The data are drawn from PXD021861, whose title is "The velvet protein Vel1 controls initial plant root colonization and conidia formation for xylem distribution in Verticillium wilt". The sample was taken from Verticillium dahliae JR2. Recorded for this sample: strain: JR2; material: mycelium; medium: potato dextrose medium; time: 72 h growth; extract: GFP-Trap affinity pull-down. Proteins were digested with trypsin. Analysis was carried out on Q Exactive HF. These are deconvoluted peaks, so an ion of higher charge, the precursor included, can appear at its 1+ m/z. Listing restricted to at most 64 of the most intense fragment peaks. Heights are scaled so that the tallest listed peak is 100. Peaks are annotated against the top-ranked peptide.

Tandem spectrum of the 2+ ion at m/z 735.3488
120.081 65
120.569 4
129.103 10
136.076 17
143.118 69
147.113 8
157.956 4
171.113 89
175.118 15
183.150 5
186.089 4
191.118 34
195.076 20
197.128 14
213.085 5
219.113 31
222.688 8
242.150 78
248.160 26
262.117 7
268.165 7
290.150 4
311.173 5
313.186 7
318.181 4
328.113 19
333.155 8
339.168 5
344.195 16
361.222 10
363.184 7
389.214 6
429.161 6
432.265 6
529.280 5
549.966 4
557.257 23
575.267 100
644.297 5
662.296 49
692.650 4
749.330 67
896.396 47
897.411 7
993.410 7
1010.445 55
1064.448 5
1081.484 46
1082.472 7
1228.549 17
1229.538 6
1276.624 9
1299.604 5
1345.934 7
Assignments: 147.113: y1 | 248.160: y2 | 363.184: y3 | 575.267: y5 | 662.296: y6 | 749.330: y7 | 896.396: y8 | 1010.445: y9 | 1081.484: y10 | 1228.549: y11 | 171.113: b2 | 242.150: b3 | 389.214: b4 | 129.103: y1-18 | 557.257: y5-18 | 644.297: y6-18 | 993.410: y9-17 | 1064.448: y10-17 | 143.118: a2 | 361.222: a4 | 186.089: int AN | 191.118: int AF-28 | 213.085: int PD | 219.113: int AF | 262.117: int NF | 290.150: int AFA | 328.113: int PDD | 333.155: int FAN | 429.161: int PDDT | 120.081: immonium F
Ranking: {"GLAFANFSSPDDTK": "99%"}
Modified residues: none | Elemental formula: C65H96N16O23 | Monoisotopic mass: 1468.6834 Da | Share of listed intensity explained: 83% | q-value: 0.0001 | Precursor neutral mass: 1468.683 Da | Residues the ladder does not order: G1-L2, P10-D11